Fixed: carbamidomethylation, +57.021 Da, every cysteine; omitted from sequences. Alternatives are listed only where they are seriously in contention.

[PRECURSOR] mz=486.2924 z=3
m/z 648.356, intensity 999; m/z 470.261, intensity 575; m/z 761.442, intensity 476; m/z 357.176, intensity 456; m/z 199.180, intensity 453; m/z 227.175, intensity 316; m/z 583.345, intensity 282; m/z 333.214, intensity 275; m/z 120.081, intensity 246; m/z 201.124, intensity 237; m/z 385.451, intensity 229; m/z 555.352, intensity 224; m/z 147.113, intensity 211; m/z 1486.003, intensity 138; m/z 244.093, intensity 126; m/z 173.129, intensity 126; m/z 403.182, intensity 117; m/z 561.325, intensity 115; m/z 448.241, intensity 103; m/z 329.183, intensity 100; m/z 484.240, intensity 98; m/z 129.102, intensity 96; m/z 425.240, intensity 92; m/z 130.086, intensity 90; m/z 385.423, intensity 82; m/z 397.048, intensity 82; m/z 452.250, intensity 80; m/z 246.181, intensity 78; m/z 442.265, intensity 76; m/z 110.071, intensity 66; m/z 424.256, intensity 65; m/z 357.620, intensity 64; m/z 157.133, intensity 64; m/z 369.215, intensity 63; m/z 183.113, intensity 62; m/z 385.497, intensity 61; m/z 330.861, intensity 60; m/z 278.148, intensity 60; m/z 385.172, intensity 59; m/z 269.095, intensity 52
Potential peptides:
1. ILAGDIIISLDSVK 99%
Formula: C66H117N15O21 | Calculated mass: 1455.8548 Da | Precursor error: +0.4 ppm | Backbone bonds with an ion: 10 of 13 | Protein match: Endoribonuclease YbeY (ybeY, A0A0B7GTA1) | Location: 86-99 | Residues whose order the peaks leave open: A3-D5
Fragment ions: {"y1+": 147.113, "y2+": 246.181, "y3+": 333.214, "y4+": 448.241, "y5+": 561.325, "y6+": 648.356, "y7+": 761.442, "b2+": 227.175, "b5+": 470.261, "b6+": 583.345, "y1-H2O+": 129.102, "y1-NH3+": 130.086, "b5-H2O+": 452.250, "a2+": 199.180, "a5+": 442.265, "a6+": 555.352, "internal IS-CO": 173.129, "internal IS-H2O": 183.113, "internal IS": 201.124, "internal AGD": 244.093, "internal LAGD": 357.176, "internal SLDS": 403.182}

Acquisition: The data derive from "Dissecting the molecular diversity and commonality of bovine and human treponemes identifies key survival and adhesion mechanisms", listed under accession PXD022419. Sample conditions: organism: Treponema phagedenis; material: cell pellet. Digestion: trypsin. Data were collected on Q Exactive.